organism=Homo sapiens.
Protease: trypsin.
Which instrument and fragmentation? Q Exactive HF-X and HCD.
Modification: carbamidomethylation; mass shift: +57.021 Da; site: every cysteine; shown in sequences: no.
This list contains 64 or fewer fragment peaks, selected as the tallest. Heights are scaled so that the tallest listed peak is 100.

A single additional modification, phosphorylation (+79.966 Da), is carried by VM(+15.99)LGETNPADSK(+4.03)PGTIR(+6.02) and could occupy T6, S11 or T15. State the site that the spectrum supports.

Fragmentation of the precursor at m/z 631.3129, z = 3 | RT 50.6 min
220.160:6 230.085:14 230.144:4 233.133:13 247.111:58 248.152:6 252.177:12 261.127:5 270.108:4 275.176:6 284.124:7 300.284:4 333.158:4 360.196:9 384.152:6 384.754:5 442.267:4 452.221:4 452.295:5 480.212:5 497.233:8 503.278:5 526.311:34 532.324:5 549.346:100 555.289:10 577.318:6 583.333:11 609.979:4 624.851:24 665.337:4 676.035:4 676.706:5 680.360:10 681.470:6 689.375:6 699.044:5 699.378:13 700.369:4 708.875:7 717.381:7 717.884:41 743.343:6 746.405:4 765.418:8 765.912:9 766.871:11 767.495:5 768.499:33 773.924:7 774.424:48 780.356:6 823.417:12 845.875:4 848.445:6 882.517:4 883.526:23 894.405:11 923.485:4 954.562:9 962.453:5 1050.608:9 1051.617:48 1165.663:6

T6 carries the modification: VM(+15.99)LGET(+79.97)NPADSK(+4.03)PGTIR(+6.02). Compatible with y10++ at 526.311, y7+ at 768.499 and y10+ at 1051.617: T6. Not compatible: S11. The ions y10++ at 526.311, y5+ at 549.346 and y10+ at 1051.617 fit T6 and not T15.

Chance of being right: 99%
Fragment matches: 220.160 (int. SK(+4.03)); 233.133 (int. M(+15.99)L-CO); 247.111 (b2+); 261.127 (int. M(+15.99)L); 275.176 (y5++); 284.124 (int. PAD); 360.196 (b3+); 384.754 (y7++); 442.267 (y8++); 452.295 (y4+); 503.278 (int. PADSK(+4.03)); 526.311 (y10++); 532.324 (y5-NH3+); 549.346 (y5+); 583.333 (y11++); 609.979 (precursor-CH4SO+++); 624.851 (y12-H3PO4++); 681.470 (y6+); 689.375 (y13-H3PO4++); 717.884 (y14-H3PO4++); 743.343 (b7-H3PO4+); 766.871 (y14++); 768.499 (y7+); 774.424 (y15-H3PO4++); 823.417 (y15++); 883.526 (y8+); 954.562 (y9+); 1051.617 (y10+); 1165.663 (y11+)